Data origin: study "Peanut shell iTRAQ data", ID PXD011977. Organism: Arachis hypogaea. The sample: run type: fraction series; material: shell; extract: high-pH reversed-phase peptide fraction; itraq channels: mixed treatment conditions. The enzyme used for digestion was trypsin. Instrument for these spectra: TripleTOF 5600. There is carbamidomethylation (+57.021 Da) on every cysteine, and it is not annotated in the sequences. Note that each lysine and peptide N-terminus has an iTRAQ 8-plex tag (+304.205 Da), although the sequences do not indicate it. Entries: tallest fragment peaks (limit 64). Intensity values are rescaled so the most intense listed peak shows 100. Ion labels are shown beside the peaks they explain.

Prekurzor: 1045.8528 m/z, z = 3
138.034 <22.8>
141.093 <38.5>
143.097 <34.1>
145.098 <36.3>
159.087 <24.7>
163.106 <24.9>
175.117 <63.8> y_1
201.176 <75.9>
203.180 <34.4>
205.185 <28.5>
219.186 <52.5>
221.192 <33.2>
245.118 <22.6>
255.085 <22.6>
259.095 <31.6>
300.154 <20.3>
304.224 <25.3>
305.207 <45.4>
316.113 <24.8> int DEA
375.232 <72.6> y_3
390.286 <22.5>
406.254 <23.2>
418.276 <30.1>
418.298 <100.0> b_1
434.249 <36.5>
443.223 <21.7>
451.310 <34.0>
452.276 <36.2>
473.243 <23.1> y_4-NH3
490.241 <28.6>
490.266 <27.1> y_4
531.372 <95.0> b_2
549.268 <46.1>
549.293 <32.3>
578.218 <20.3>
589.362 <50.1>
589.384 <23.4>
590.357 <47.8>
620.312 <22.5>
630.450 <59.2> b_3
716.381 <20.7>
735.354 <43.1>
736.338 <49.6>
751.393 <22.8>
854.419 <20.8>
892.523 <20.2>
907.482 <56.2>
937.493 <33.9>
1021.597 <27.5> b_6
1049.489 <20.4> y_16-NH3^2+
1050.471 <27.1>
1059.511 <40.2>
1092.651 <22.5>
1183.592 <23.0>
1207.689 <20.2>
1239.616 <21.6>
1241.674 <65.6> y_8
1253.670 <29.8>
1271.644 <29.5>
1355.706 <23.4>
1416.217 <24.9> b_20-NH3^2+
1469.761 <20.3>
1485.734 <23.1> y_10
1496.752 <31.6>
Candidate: ILVFDEADQMLAEDGFKDDSLR
Est. probability: 90%
PTMs: only the fixed ones; Monoisotopic mass: 3134.6055 Da; Precursor error: -22.0 ppm; Bonds covered: 9 of 21; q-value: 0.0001; Order not fixed by the main ion series: F4-E6, A7-A12, E13-D14, G15-D18, S20-L21